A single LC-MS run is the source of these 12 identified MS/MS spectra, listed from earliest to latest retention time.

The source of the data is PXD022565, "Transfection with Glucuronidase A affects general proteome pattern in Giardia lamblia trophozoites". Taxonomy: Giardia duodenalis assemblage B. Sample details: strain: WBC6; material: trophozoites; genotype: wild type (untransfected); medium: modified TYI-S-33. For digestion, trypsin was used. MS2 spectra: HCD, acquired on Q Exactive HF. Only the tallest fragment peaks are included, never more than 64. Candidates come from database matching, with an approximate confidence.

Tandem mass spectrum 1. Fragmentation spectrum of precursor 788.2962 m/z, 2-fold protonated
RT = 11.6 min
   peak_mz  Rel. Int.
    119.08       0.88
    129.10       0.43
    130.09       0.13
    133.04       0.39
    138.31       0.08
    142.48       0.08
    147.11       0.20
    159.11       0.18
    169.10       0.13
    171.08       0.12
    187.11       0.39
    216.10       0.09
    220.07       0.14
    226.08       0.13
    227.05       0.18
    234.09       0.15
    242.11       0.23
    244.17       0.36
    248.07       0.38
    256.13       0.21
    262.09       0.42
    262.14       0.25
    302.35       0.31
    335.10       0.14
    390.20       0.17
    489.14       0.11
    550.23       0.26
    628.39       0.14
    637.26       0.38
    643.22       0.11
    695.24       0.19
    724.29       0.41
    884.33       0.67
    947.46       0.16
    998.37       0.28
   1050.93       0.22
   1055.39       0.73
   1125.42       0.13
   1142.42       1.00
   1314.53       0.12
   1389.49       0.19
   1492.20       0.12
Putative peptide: VSSC(+57.02)SGNC(+57.02)SSC(+57.02)QDK (0.99)
Calculated monoisotopic mass: 1574.5759 Da | Order not fixed by the main ion series: V1-S2, S3-C4
Peak assignments: 147.11 y1 +K; 262.14 y2 +D; 390.20 y3 +Q; 550.23 y4 +C(+57.02); 637.26 y5 +S; 724.29 y6 +S; 884.33 y7 +C(+57.02); 998.37 y8 +N; 1055.39 y9 +G; 1142.42 y10 +S; 1389.49 y12 +SC(+57.02); 695.24 y12^2+; 187.11 b2 +VS; 129.10 y1-H2O; 130.09 y1-NH3; 643.22 y11-NH3^2+; 169.10 b2-H2O; 256.13 b3-H2O; 159.11 a2; 220.07 int SC(+57.02)-CO; 248.07 int SC(+57.02); 335.10 int SSC(+57.02); 133.04 immonium C(cam)

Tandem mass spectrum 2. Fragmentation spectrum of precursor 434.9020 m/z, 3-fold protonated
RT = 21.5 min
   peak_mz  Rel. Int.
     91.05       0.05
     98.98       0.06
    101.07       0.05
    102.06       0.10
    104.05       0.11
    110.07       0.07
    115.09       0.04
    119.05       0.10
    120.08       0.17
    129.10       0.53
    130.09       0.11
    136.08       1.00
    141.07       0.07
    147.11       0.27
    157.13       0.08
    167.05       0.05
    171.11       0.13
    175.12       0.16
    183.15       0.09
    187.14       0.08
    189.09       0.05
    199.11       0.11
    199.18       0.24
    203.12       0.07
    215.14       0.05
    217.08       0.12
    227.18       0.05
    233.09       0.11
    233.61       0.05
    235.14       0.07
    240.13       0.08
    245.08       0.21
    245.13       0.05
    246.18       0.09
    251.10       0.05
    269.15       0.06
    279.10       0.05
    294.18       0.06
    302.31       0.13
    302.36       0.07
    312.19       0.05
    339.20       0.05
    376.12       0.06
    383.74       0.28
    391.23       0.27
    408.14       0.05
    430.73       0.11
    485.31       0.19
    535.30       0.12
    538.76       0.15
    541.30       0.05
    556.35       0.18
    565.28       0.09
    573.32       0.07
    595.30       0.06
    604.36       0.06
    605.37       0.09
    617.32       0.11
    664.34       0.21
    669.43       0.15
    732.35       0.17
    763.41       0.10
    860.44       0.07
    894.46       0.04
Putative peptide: ILSEKDAELER (0.90)
Calculated monoisotopic mass: 1301.6827 Da | Order not fixed by the main ion series: S3-E4, A7-E10
Peak assignments: 175.12 y1 +R; 617.32 y5; 732.35 y6 +D; 860.44 y7 +K; 430.73 y7^2+; 538.76 y9^2+ +SE; 595.30 y10^2+ +L; 227.18 b2 +IL; 199.18 a2; 102.06 immonium E
Likely also present: TPLAPAAVK/2 at m/z 434.27, with 147.11 y1; 199.11 b2; 246.18 y2; 312.19 b3; 485.31 y5; 556.35 y6; 669.43 y7

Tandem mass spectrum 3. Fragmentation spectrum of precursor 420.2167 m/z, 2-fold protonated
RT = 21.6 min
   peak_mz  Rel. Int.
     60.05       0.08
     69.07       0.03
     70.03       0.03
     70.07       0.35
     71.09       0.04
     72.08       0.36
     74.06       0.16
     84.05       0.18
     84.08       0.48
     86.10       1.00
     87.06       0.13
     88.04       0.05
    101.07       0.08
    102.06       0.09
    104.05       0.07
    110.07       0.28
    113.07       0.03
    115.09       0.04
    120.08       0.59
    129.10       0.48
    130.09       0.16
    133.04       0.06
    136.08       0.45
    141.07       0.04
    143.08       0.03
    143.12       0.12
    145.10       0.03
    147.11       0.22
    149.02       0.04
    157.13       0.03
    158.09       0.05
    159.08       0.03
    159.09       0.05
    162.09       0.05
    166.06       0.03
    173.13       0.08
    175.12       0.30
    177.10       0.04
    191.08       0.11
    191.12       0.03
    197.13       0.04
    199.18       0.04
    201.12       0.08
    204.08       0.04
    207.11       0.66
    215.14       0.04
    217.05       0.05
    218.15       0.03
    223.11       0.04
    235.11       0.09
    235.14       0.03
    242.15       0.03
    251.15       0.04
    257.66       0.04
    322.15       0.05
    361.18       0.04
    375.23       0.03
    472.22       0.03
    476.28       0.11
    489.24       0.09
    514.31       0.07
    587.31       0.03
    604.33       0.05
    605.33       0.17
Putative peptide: SFETSIR (0.95)
Calculated monoisotopic mass: 838.4185 Da | Order not fixed by the main ion series: S1-F2, S5-I6
Peak assignments: 175.12 y1 +R; 375.23 y3 +SI; 476.28 y4 +T; 605.33 y5 +E; 235.11 b2 +SF; 158.09 y1-NH3; 587.31 y5-H2O; 60.05 a1; 207.11 a2; 74.06 immonium T; 84.05 immonium E-H2O; 86.10 immonium L/I; 102.06 immonium E; 120.08 immonium F

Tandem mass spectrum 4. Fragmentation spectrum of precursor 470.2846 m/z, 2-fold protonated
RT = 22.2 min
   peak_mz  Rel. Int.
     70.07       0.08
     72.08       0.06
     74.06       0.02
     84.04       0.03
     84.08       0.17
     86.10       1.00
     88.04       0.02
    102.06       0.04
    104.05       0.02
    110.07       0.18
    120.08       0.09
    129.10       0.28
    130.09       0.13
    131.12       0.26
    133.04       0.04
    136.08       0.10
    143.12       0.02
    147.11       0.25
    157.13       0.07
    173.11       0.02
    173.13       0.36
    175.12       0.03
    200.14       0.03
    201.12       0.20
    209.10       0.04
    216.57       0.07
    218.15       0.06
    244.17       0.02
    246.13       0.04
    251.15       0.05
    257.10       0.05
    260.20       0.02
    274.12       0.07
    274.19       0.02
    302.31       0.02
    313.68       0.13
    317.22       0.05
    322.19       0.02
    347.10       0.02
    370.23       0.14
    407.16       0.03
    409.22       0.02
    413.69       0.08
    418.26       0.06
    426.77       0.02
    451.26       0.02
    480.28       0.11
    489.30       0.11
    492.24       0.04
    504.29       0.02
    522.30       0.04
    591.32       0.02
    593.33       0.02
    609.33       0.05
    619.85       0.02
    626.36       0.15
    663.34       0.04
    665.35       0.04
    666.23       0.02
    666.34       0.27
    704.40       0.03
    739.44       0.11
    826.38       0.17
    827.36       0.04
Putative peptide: SLLHASLAK (0.99)
Calculated monoisotopic mass: 938.5549 Da | Order not fixed by the main ion series: none
Peak assignments: 147.11 y1 +K; 218.15 y2 +A; 418.26 y4 +SL; 489.30 y5 +A; 626.36 y6 +H; 313.68 y6^2+; 739.44 y7 +L; 370.23 y7^2+; 426.77 y8^2+ +L; 201.12 b2 +SL; 451.26 b4 +LH; 522.30 b5 +A; 609.33 b6 +S; 129.10 y1-H2O; 130.09 y1-NH3; 200.14 y2-H2O; 504.29 b5-H2O; 704.40 b7-H2O; 173.13 a2; 209.10 int HA; 251.15 int LH; 322.19 int LHA; 409.22 int LHAS; 84.08 immonium K-NH3; 86.10 immonium L/I; 110.07 immonium H
Likely also present: LC(+57.02)GEYGLK/2 at m/z 470.23, with 260.20 y2; 274.12 b2; 317.22 y3; 480.28 y4; 666.34 y6; 826.38 y7

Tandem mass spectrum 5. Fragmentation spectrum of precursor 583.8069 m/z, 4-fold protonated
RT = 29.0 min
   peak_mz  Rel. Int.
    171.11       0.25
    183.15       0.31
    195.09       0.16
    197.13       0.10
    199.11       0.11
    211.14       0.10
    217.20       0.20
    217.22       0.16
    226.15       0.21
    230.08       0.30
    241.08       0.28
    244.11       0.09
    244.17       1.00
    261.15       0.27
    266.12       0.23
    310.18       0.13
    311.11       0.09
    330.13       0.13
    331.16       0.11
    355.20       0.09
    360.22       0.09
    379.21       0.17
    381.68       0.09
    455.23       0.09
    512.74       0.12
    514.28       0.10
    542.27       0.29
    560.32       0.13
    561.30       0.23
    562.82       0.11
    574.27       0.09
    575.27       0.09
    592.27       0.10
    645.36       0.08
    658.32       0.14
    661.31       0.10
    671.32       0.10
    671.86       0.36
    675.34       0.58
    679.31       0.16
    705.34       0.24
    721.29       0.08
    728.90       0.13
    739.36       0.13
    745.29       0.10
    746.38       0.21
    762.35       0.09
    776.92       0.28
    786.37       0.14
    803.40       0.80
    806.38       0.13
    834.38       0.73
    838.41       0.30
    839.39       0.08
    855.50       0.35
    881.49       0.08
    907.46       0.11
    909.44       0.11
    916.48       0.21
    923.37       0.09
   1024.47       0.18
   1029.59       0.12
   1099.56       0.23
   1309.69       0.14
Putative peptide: TPQQHSTPLSMTGQRPVLEPK (0.90)
Calculated monoisotopic mass: 2331.2005 Da | Order not fixed by the main ion series: T1-P2, H5-S6, P8-L9, S10-M11, T12-E19, P20-K21
Peak assignments: 244.17 y2 +PK; 562.82 y10^2+; 671.86 y12^2+ +SM; 776.92 y14^2+ +PL; 199.11 b2 +TP; 455.23 b4 +QQ; 679.31 b6 +HS; 226.15 y2-H2O; 355.20 y3-H2O; 574.27 b5-H2O; 661.31 b6-H2O; 331.16 b6-H2O^2+; 762.35 b7-H2O; 381.68 b7-H2O^2+; 171.11 a2

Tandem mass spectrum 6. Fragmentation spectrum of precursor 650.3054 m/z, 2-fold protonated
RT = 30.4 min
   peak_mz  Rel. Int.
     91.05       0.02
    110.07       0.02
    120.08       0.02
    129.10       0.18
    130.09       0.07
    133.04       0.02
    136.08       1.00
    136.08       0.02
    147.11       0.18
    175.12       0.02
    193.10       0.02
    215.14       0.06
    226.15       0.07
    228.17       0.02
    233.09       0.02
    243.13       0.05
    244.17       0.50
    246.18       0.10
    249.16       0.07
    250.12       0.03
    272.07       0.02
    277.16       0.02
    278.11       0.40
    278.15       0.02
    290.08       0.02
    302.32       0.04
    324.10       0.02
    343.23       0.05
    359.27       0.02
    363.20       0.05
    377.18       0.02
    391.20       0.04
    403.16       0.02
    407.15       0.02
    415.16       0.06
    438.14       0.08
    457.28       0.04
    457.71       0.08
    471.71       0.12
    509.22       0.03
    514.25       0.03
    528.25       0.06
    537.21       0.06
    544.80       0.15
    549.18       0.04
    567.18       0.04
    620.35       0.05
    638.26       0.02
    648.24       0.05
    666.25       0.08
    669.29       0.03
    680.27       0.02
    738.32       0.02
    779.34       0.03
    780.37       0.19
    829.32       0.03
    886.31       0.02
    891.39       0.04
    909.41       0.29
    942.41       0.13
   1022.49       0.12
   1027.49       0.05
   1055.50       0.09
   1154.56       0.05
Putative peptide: GGYLEC(+57.02)YNVPK (0.99)
Calculated monoisotopic mass: 1298.5965 Da | Order not fixed by the main ion series: G1-Y3
Peak assignments: 147.11 y1 +K; 244.17 y2 +P; 343.23 y3 +V; 457.28 y4 +N; 780.37 y6 +C(+57.02)Y; 909.41 y7 +E; 1022.49 y8 +L; 278.11 b3 +GGY; 391.20 b4 +L; 680.27 b6 +EC(+57.02); 129.10 y1-H2O; 130.09 y1-NH3; 226.15 y2-H2O; 891.39 y7-H2O; 250.12 a3; 363.20 a4; 215.14 int LE-CO; 243.13 int LE; 249.16 int YL-CO; 272.07 int EC(+57.02)-H2O; 277.16 int YL; 290.08 int EC(+57.02); 324.10 int C(+57.02)Y; 377.18 int YNV; 403.16 int LEC(+57.02); 438.14 int C(+57.02)YN; 537.21 int C(+57.02)YNV; 133.04 immonium C(cam); 136.08 immonium Y

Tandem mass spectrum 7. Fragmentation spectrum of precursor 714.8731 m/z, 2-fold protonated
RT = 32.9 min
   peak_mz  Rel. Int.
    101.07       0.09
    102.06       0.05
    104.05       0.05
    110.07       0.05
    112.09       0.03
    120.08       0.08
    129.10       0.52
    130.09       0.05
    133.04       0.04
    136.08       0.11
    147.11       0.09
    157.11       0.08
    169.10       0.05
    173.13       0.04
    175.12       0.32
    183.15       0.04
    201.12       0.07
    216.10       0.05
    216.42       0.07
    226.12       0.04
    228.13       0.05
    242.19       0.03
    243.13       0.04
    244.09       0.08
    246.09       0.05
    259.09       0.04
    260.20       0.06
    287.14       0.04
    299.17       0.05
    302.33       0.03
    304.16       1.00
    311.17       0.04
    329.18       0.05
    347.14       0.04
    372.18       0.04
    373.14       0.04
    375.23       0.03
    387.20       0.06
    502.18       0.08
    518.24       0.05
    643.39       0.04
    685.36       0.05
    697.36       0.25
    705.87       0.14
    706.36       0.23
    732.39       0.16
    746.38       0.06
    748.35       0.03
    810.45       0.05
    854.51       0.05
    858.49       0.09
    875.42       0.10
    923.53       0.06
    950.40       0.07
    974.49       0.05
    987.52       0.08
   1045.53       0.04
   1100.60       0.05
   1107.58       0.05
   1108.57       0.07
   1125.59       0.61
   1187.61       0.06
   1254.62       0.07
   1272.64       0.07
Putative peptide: RPQISDLLSDER (0.99)
Calculated monoisotopic mass: 1427.7369 Da | Order not fixed by the main ion series: P2-D6, S9-D10
Peak assignments: 175.12 y1 +R; 304.16 y2 +E; 732.39 y6; 1272.64 y11; 697.36 b6; 810.45 b7 +L; 923.53 b8 +L; 1125.59 b10 +SD; 1254.62 b11 +E; 157.11 y1-H2O; 287.14 y2-NH3; 1107.58 b10-H2O; 1108.57 b10-NH3; 705.87 p-H2O^2+; 706.36 p-NH3^2+; 173.13 int IS-CO; 201.12 int IS; 226.12 int PQ; 311.17 int QIS-H2O; 329.18 int QIS; 101.07 immonium Q; 102.06 immonium E; 112.09 immonium R-NH3

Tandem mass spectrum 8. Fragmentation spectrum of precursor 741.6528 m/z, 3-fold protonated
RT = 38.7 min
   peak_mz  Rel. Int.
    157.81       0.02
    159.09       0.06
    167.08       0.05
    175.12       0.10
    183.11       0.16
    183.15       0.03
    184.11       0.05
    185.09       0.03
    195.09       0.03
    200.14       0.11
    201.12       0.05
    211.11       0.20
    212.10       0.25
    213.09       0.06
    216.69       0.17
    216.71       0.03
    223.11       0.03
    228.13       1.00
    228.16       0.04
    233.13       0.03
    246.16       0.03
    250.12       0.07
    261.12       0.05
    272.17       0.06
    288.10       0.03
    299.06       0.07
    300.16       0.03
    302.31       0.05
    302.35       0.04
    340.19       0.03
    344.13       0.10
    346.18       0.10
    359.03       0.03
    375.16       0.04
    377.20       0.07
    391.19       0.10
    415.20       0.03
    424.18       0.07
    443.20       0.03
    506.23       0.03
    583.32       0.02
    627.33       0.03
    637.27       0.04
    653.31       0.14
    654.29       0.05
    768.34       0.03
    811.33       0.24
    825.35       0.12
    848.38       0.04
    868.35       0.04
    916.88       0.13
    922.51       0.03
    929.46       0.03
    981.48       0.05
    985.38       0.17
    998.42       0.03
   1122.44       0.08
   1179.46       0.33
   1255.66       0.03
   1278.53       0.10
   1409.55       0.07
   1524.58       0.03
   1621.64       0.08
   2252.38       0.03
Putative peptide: LNYPNPDMVGHC(+57.02)GDFEMAR (0.99)
Calculated monoisotopic mass: 2221.9343 Da | Order not fixed by the main ion series: L1-N2, D7-M8
Peak assignments: 175.12 y1 +R; 246.16 y2 +A; 377.20 y3 +M; 506.23 y4 +E; 653.31 y5 +F; 768.34 y6 +D; 825.35 y7 +G; 985.38 y8 +C(+57.02); 1122.44 y9 +H; 1179.46 y10 +G; 1278.53 y11 +V; 1524.58 y13 +DM; 1621.64 y14 +P; 811.33 y14^2+; 868.35 y15^2+ +N; 916.88 y16^2+ +P; 998.42 y17^2+ +Y; 228.13 b2 +LN; 391.19 b3 +Y; 211.11 b2-NH3; 200.14 a2; 184.11 int PN-CO; 185.09 int PD-CO; 195.09 int GH; 212.10 int PN; 213.09 int PD; 233.13 int YP-CO; 261.12 int YP; 344.13 int PDM; 375.16 int NYP; 424.18 int PNPD; 443.20 int PDMV; 654.29 int PNPDMV

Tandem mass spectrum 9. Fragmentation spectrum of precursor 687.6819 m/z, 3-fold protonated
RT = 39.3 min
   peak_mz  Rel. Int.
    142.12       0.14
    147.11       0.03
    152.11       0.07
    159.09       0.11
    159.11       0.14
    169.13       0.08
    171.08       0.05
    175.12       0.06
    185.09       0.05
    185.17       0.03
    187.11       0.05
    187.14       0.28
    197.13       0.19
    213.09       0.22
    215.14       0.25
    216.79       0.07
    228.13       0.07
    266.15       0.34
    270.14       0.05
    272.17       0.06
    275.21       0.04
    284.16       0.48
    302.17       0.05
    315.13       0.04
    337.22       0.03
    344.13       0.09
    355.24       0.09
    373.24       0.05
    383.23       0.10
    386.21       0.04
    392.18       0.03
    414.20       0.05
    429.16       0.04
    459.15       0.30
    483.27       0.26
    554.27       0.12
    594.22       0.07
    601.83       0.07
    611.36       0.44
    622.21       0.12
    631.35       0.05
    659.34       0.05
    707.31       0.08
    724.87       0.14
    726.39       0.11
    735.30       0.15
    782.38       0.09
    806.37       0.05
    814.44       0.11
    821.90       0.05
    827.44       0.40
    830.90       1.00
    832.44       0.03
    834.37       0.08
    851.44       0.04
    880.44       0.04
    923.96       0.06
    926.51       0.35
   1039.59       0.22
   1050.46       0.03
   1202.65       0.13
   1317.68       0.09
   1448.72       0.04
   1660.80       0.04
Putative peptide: LTSVPDMDYLVTDKPNPR (0.99)
Calculated monoisotopic mass: 2060.0248 Da | Order not fixed by the main ion series: L1-T2
Peak assignments: 175.12 y1 +R; 272.17 y2 +P; 386.21 y3 +N; 483.27 y4 +P; 611.36 y5 +K; 726.39 y6 +D; 827.44 y7 +T; 926.51 y8 +V; 1039.59 y9 +L; 1202.65 y10 +Y; 601.83 y10^2+; 1317.68 y11 +D; 659.34 y11^2+; 1448.72 y12 +M; 724.87 y12^2+; 782.38 y13^2+ +D; 1660.80 y14 +P; 830.90 y14^2+; 880.44 y15^2+ +V; 923.96 y16^2+ +S; 215.14 b2 +LT; 302.17 b3 +S; 821.90 y14-H2O^2+; 197.13 b2-H2O; 284.16 b3-H2O; 383.23 b4-H2O; 187.14 a2; 159.11 int SV-CO; 185.09 int PD-CO; 187.11 int SV; 213.09 int PD; 344.13 int PDM; 392.18 int DYL; 459.15 int PDMD; 622.21 int PDMDY; 735.30 int PDMDYL

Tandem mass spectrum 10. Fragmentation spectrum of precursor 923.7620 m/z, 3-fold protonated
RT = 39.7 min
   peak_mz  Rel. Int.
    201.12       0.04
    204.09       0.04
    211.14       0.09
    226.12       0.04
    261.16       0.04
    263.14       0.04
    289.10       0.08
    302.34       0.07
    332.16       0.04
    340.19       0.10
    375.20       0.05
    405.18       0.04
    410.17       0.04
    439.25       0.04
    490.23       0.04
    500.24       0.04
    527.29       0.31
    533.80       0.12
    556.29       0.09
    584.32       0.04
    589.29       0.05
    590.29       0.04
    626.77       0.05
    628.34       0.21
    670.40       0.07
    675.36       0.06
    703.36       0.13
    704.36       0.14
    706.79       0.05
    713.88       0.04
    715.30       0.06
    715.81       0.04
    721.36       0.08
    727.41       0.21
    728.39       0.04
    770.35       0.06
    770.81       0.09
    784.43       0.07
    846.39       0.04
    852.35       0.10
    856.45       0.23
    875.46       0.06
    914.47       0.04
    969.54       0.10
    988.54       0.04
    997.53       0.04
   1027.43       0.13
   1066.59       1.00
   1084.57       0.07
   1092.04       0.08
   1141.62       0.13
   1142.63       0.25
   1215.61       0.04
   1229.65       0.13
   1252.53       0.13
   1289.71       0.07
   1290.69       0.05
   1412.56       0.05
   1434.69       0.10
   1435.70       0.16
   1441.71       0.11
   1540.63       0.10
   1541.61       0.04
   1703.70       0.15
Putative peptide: SPFSVDHPC(+57.02)PQC(+57.02)QYPLEVTPPGTR (0.99)
Calculated monoisotopic mass: 2768.2687 Da | Order not fixed by the main ion series: S1-F3, S4-H7, P8-C9, P10-Q11, P20-R24
Peak assignments: 527.29 y5; 628.34 y6 +T; 727.41 y7 +V; 856.45 y8 +E; 969.54 y9 +L; 1066.59 y10 +P; 533.80 y10^2+; 1229.65 y11 +Y; 332.16 b3 +SPF; 770.35 b7; 1027.43 b9 +PC(+57.02); 1252.53 b11 +PQ; 626.77 b11^2+; 1412.56 b12 +C(+57.02); 706.79 b12^2+; 1540.63 b13 +Q; 770.81 b13^2+; 1703.70 b14 +Y; 852.35 b14^2+; 500.24 b5-H2O; 201.12 int VT; 211.14 int PL; 226.12 int PQ; 289.10 int QC(+57.02); 340.19 int PLE; 439.25 int PLEV

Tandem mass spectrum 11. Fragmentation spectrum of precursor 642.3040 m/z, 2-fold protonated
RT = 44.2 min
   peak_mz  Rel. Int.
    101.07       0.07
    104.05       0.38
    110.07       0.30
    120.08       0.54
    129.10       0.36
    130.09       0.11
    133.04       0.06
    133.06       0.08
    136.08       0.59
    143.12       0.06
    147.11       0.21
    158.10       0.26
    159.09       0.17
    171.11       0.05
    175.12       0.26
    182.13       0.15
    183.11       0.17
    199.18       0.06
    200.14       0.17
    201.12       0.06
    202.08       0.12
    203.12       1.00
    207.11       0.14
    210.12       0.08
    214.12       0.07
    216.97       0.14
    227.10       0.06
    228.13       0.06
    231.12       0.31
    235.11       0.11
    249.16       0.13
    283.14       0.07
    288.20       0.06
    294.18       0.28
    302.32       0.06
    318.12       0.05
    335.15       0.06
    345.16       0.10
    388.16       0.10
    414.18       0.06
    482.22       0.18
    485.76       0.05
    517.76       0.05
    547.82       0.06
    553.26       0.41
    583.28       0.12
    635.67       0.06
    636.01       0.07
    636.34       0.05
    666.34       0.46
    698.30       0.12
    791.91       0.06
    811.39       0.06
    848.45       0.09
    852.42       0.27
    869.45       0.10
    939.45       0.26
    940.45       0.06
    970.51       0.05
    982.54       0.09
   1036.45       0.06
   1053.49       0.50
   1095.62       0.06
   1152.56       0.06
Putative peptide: MVNSWLAFC(+57.02)R (0.99)
Calculated monoisotopic mass: 1282.5951 Da | Order not fixed by the main ion series: none
Peak assignments: 175.12 y1 +R; 335.15 y2 +C(+57.02); 482.22 y3 +F; 553.26 y4 +A; 666.34 y5 +L; 852.42 y6 +W; 939.45 y7 +S; 1053.49 y8 +N; 1152.56 y9 +V; 231.12 b2 +MV; 345.16 b3 +N; 318.12 y2-NH3; 414.18 b4-H2O; 203.12 a2; 202.08 int NS; 214.12 int VN; 388.16 int NSW; 104.05 immonium M; 120.08 immonium F; 133.04 immonium C(cam); 159.09 immonium W

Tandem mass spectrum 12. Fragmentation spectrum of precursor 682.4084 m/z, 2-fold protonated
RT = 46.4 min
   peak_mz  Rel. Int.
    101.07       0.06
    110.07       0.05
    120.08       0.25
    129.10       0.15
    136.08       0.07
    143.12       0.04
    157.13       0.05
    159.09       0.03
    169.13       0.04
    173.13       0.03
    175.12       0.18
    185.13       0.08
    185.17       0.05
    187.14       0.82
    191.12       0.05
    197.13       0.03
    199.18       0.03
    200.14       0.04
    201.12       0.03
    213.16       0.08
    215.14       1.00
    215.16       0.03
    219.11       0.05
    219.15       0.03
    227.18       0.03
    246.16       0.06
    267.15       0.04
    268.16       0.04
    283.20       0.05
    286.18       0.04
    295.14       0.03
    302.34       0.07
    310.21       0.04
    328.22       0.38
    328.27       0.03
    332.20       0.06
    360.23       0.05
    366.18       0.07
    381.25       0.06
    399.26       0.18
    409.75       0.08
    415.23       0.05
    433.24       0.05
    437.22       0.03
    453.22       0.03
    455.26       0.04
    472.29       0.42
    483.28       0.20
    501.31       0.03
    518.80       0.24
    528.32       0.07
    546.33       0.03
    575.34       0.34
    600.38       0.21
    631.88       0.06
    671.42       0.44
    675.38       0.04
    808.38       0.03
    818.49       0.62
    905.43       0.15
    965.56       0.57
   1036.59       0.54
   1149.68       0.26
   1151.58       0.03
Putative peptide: TLLAFFAKPSLR (0.99)
Calculated monoisotopic mass: 1362.8024 Da | Order not fixed by the main ion series: P9-L11
Peak assignments: 175.12 y1 +R; 472.29 y4 +PSL; 600.38 y5 +K; 671.42 y6 +A; 818.49 y7 +F; 409.75 y7^2+; 965.56 y8 +F; 483.28 y8^2+; 1036.59 y9 +A; 518.80 y9^2+; 1149.68 y10 +L; 575.34 y10^2+; 631.88 y11^2+ +L; 215.14 b2 +TL; 328.22 b3 +L; 399.26 b4 +A; 546.33 b5 +F; 455.26 y4-NH3; 197.13 b2-H2O; 310.21 b3-H2O; 381.25 b4-H2O; 528.32 b5-H2O; 675.38 b6-H2O; 187.14 a2; 157.13 int LA-CO; 173.13 int SL-CO; 185.13 int LA; 191.12 int AF-CO; 199.18 int LL-CO; 200.14 int AK; 201.12 int SL; 219.11 int AF; 227.18 int LL; 267.15 int FF-CO; 295.14 int FF; 332.20 int LAF; 366.18 int AFF; 437.22 int AFFA; 120.08 immonium F